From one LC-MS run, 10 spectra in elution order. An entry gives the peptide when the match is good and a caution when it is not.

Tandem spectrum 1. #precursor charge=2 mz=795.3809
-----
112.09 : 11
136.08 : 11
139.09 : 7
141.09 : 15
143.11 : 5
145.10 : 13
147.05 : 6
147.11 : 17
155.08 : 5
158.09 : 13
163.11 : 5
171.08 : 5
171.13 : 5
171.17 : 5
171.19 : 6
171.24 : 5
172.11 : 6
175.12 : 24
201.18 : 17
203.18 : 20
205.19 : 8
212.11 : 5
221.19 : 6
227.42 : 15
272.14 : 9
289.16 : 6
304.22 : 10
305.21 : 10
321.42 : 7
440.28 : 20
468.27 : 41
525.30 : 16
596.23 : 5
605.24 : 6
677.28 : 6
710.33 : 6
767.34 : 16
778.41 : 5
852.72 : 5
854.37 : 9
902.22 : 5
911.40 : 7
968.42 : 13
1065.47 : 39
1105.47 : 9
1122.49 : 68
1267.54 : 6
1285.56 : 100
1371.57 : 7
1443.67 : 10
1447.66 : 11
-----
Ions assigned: 1122.49 (y_14); 468.27 (b_1); 1065.47 (y_13); 175.12 (y_1); 440.28 (a_1); 525.30 (b_2); 767.34 (y_9); 968.42 (y_12); 158.09 (y_1-NH3); 112.09 (imm(R-NH3)); 136.08 (imm(Y)); 854.37 (y_10); 272.14 (y_3-NH3); 1105.47 (y_14-NH3); 911.40 (y_11); 710.33 (y_8); 289.16 (y_3); 155.08 (int(GP))
ID: (itraq8)-YGPGGSGGSGGYGGR (confidence 0.99)

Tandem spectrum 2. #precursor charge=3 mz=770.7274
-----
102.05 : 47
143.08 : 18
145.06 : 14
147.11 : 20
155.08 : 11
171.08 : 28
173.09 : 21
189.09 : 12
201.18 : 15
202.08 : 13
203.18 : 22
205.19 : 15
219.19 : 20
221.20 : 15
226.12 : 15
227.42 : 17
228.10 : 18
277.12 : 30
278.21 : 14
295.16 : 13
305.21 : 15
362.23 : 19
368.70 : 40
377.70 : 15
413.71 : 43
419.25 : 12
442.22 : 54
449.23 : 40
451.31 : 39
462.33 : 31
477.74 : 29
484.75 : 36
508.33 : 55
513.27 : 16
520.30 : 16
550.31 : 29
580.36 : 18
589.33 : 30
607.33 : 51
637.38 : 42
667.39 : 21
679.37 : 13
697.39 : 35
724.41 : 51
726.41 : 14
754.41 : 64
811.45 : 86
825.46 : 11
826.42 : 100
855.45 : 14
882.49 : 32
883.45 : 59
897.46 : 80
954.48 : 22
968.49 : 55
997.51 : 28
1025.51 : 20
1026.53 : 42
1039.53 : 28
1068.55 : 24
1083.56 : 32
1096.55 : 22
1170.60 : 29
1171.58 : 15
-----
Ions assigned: 826.42 (b_5); 811.45 (y_4); 897.46 (b_6); 968.49 (b_7); 724.41 (y_3); 102.05 (imm(E)); 637.38 (y_2); 1026.53 (y_7); 451.31 (y_1); 697.39 (b_4); 882.49 (y_5); 1083.56 (y_8); 1170.60 (y_9); 550.31 (b_3); 1039.53 (b_8); 362.23 (b_1); 305.21 (whole tag); 202.08 (int(SGG)); 679.37 (b_4-H2O)
ID: (itraq8)-GTSFEAAATSGGSASSE(cam)K(itraq8) (confidence 0.65) / something unlisted (confidence 0.35)

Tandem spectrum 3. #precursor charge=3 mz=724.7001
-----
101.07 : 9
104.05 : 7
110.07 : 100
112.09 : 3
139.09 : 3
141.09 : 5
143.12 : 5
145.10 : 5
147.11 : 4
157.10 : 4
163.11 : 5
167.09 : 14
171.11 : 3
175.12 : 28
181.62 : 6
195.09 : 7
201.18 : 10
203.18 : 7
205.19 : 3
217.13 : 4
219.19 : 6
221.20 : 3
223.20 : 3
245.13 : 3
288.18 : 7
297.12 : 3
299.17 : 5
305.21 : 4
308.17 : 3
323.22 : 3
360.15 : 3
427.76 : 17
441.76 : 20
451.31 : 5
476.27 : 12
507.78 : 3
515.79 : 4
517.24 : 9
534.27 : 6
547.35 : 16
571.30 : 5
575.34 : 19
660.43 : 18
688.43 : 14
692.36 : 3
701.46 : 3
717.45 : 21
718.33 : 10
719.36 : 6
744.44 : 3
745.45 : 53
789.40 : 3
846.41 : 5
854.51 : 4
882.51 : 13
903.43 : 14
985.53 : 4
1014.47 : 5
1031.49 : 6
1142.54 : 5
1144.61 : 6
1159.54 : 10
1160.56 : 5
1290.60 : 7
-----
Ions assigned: nothing assigned
ID: unidentified

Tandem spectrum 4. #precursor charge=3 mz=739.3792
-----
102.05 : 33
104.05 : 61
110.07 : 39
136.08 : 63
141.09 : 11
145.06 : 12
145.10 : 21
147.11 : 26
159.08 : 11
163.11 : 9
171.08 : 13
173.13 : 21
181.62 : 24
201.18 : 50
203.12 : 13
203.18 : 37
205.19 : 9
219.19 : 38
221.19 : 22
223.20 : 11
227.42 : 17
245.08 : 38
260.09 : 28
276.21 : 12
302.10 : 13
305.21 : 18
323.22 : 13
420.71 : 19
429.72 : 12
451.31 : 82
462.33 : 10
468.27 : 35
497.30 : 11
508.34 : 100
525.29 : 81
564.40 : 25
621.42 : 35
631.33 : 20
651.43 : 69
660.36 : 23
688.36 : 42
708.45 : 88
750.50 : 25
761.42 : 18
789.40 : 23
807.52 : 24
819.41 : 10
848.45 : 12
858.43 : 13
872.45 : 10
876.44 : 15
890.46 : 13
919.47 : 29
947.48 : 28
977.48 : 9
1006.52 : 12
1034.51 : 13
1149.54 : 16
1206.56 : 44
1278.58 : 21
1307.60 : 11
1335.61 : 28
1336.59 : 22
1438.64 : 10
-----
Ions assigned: 451.31 (y_1); 525.29 (y_6-H2O^2+); 651.43 (y_3); 136.08 (imm(Y)); 104.05 (imm(M)); 468.27 (b_1); 102.05 (imm(E)); 260.09 (int(SGD)); 750.50 (y_4); 564.40 (y_2); 1278.58 (b_9); 631.33 (b_2); 305.21 (whole tag); 1149.54 (b_8); 1034.51 (b_7); 302.10 (int(GDE)); 890.46 (b_5); 872.45 (b_5-H2O); 819.41 (b_4); 977.48 (b_6)
ID: (itraq8)-YYTSASGDEM(cam)VSLK(itraq8) (confidence 0.15) / (itraq8)-YYTSASGD(cam)EMVSLK(itraq8) (confidence 0.10) / (itraq8)-YYTSASGDE(cam)MVSLK(itraq8) (confidence 0.05) / something unlisted (confidence 0.70)
Positional isomers that this scan does not fully resolve.

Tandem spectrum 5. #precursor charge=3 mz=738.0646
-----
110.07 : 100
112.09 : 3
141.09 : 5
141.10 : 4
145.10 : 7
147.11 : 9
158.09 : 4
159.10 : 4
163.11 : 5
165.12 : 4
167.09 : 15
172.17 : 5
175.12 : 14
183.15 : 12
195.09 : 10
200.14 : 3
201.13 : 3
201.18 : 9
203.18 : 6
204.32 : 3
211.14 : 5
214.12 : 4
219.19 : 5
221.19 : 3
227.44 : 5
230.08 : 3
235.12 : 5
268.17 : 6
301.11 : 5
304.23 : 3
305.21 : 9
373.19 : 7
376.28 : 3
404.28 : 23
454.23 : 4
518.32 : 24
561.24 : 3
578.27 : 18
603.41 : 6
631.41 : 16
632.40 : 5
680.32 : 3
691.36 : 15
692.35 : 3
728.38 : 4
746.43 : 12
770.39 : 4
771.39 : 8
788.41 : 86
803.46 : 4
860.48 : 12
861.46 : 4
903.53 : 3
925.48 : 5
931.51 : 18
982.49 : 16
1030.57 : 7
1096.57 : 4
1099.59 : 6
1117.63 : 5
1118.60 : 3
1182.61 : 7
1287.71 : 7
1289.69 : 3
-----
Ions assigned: 110.07 (imm(H)); 788.41 (y_8); 518.32 (b_2); 404.28 (b_1); 578.27 (y_6); 931.51 (b_7); 982.49 (y_10); 631.41 (b_3); 167.09 (int(GH-CO)); 691.36 (y_7); 175.12 (y_1); 860.48 (b_6); 183.15 (int(PI-CO)); 746.43 (b_4); 195.09 (int(GH)); 771.39 (y_8-NH3); 373.19 (y_4-NH3); 1287.71 (b_11); 1182.61 (y_12); 1030.57 (b_8); 268.17 (int(PIG)); 1099.59 (b_9-H2O); 603.41 (a_3); 301.11 (int(N(deam)GGA)); 211.14 (int(PI)); 1117.63 (b_9); 235.12 (int(HP)); 925.48 (y_9); 770.39 (y_8-H2O); 454.23 (y_9-H2O^2+); 803.46 (b_5); 158.09 (y_1-NH3); 112.09 (imm(R-NH3)); 561.24 (y_6-NH3); 376.28 (a_1); 201.13 (int(SL))
ID: (itraq8)-VNIN(deam)GGAVSLGHPIGMSGAR (confidence 0.98)

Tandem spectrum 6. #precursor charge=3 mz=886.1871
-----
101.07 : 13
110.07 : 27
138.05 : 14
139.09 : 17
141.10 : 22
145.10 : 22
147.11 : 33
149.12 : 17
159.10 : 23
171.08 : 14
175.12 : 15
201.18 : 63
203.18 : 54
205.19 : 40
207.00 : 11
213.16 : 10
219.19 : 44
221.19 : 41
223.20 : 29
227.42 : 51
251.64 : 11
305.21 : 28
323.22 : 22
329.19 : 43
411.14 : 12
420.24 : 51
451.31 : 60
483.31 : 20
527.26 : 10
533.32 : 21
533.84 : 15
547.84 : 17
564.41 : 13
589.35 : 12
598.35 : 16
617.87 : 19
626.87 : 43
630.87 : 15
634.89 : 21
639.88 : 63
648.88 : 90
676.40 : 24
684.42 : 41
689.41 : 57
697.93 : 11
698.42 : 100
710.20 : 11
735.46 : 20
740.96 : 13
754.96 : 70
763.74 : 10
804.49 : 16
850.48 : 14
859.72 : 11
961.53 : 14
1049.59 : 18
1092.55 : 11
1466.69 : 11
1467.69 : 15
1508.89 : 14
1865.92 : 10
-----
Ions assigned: 698.42 (b_7^2+); 648.88 (b_6^2+); 754.96 (b_8^2+); 639.88 (b_6-H2O^2+); 451.31 (y_1); 689.41 (b_7-H2O^2+); 420.24 (b_1); 305.21 (whole tag); 533.32 (b_2); 483.31 (b_3^2+); 735.46 (y_4); 1049.59 (y_7); 547.84 (b_4^2+); 804.49 (b_9^2+); 598.35 (b_5^2+); 850.48 (y_5); 961.53 (y_6-NH3); 1508.89 (b_8); 101.07 (imm(Q)); 564.41 (y_2); 589.35 (b_5-H2O^2+)
ID: (itraq8)-DLK(itraq8)ETTVLVAQN(deam)GNIK(itraq8) (confidence 0.90)

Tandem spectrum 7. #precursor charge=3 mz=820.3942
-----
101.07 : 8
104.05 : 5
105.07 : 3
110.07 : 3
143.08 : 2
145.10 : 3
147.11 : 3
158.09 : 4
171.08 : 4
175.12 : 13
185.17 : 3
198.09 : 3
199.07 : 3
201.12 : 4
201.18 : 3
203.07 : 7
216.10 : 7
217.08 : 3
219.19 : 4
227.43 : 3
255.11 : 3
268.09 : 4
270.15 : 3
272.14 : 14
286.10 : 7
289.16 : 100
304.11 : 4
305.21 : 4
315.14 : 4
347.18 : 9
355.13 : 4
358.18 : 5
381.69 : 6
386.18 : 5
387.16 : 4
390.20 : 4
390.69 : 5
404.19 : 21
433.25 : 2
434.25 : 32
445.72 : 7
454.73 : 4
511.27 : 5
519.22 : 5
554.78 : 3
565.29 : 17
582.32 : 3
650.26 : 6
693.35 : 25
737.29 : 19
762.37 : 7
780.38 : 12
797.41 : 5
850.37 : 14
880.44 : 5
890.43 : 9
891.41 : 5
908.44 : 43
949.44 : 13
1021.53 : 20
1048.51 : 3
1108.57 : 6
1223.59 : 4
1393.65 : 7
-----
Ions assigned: 289.16 (y_2); 908.44 (b_5); 434.25 (b_1); 693.35 (b_3); 404.19 (y_3); 1021.53 (b_6); 737.29 (y_6); 565.29 (b_2); 272.14 (y_2-NH3); 850.37 (y_7); 175.12 (y_1); 949.44 (y_8); 780.38 (b_4); 890.43 (b_5-H2O); 101.07 (imm(Q)); 286.10 (int(SDT-H2O)); 762.37 (b_4-H2O); 1393.65 (b_10-H2O); 216.10 (int(QS)); 203.07 (int(SD)); 1108.57 (b_7); 650.26 (y_5); 891.41 (b_5-NH3); 104.05 (imm(M)); 519.22 (y_4); 386.18 (y_3-H2O); 1223.59 (b_8); 158.09 (y_1-NH3); 304.11 (int(SDT)); 387.16 (y_3-NH3); 201.12 (int(IS)); 1048.51 (y_9); 199.07 (int(DT-H2O)); 198.09 (int(QS-H2O)); 217.08 (int(DT))
ID: (itraq8)-EMQSQISDTSVVLSMDN(deam)NR (confidence 0.98)

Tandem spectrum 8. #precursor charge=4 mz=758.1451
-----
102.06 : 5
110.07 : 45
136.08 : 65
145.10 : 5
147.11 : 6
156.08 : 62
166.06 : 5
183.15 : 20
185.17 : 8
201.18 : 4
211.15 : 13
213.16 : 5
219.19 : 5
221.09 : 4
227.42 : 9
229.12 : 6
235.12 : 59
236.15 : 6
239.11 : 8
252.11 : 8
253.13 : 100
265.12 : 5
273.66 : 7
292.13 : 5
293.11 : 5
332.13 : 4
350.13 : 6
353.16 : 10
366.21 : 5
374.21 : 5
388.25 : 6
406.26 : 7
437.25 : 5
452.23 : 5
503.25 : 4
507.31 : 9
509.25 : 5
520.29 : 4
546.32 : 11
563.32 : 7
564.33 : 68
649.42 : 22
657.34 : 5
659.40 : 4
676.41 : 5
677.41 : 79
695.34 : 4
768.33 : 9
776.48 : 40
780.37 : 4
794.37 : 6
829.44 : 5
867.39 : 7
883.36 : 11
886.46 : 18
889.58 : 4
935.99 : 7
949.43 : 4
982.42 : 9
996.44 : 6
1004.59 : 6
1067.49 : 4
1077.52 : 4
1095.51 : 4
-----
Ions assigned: 253.13 (y_2); 677.41 (b_4); 564.33 (b_3); 136.08 (imm(Y)); 156.08 (y_1); 235.12 (y_2-H2O); 110.07 (imm(H)); 776.48 (b_5); 649.42 (a_4); 183.15 (int(PI-CO)); 886.46 (b_15^2+); 211.15 (int(PI)); 546.32 (b_3-H2O); 353.16 (int(THN)); 507.31 (b_2); 185.17 (int(IV-CO)); 239.11 (int(TH)); 252.11 (int(HN)); 406.26 (b_1); 935.99 (b_16^2+); 1004.59 (b_7); 229.12 (int(LD)); 350.13 (int(YEG)); 366.21 (y_3); 292.13 (int(GYA)); 374.21 (int(PIY)); 437.25 (y_4); 657.34 (y_6); 265.12 (int(YE-CO)); 102.06 (imm(E)); 829.44 (b_14^2+); 213.16 (int(IV)); 293.11 (int(YE)); 452.23 (int(VTHN)); 949.43 (y_8); 659.40 (b_4-H2O); 332.13 (int(YEG-H2O)); 889.58 (b_6); 221.09 (int(GY))
ID: (itraq8)-TTGIVLDSGDGVTHNVPIYEGYALPH (confidence 0.99)

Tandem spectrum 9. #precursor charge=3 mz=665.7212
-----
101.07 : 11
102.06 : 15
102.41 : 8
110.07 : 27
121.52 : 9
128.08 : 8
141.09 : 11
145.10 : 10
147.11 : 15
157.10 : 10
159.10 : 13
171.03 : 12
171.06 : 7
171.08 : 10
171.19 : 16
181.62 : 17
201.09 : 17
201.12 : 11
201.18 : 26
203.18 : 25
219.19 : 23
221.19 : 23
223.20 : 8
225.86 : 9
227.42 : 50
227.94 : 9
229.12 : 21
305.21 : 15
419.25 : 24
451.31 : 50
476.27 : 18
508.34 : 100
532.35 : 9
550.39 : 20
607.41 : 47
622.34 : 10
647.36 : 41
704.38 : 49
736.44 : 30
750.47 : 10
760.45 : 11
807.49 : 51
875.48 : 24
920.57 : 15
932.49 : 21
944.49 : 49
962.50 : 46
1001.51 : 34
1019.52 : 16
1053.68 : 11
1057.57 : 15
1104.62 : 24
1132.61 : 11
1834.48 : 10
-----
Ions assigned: 508.34 (y_6-H2O^2+); 807.49 (y_4); 451.31 (y_1); 944.49 (b_6-H2O); 962.50 (b_6); 647.36 (b_3); 736.44 (y_3); 875.48 (b_5); 419.25 (b_1); 550.39 (y_2); 920.57 (y_5); 305.21 (whole tag); 1057.57 (b_7-H2O); 760.45 (b_4); 201.12 (int(SI)); 532.35 (b_2)
ID: (itraq8)-NLDLDSIIAE(cam)VK(itraq8) (confidence 0.70) / something unlisted (confidence 0.30)

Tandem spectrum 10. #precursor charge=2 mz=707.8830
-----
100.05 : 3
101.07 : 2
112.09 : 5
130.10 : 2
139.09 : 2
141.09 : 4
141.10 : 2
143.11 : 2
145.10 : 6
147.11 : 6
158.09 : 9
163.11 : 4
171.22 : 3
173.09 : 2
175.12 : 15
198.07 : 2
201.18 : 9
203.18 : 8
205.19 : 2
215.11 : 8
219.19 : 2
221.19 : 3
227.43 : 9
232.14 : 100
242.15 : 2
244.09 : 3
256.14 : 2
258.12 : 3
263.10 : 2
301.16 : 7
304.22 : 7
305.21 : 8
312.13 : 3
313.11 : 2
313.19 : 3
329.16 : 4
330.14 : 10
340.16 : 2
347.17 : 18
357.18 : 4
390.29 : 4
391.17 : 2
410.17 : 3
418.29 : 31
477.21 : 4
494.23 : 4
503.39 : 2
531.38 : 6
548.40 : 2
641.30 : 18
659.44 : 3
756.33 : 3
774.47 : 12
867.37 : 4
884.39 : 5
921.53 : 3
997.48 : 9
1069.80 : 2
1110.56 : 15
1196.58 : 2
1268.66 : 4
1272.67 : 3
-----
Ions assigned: 232.14 (y_2); 418.29 (b_1); 641.30 (y_5); 347.17 (y_3); 175.12 (y_1); 774.47 (b_4); 330.14 (y_3-NH3); 158.09 (y_1-NH3); 997.48 (y_8); 215.11 (y_2-NH3); 531.38 (b_2); 884.39 (y_7); 112.09 (imm(R-NH3)); 329.16 (y_3-H2O); 867.37 (y_7-NH3); 494.23 (y_4); 477.21 (y_4-NH3); 357.18 (int(LQD)); 244.09 (int(QD)); 756.33 (y_6); 659.44 (b_3); 921.53 (b_5); 410.17 (int(DFF)); 242.15 (int(LQ)); 503.39 (a_2); 263.10 (int(DF)); 101.07 (imm(Q))
ID: (itraq8)-LLQDFFN(deam)GR (confidence 0.99)

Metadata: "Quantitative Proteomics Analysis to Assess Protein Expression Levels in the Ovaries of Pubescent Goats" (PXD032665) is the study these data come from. Material from Capra hircus was analysed. Sample details: strain: Anhui white goat; material: ovary; itraq mix: prepubertal and pubertal ovaries. The proteins had been digested by trypsin. Acquisition was done on Q Exactive HF.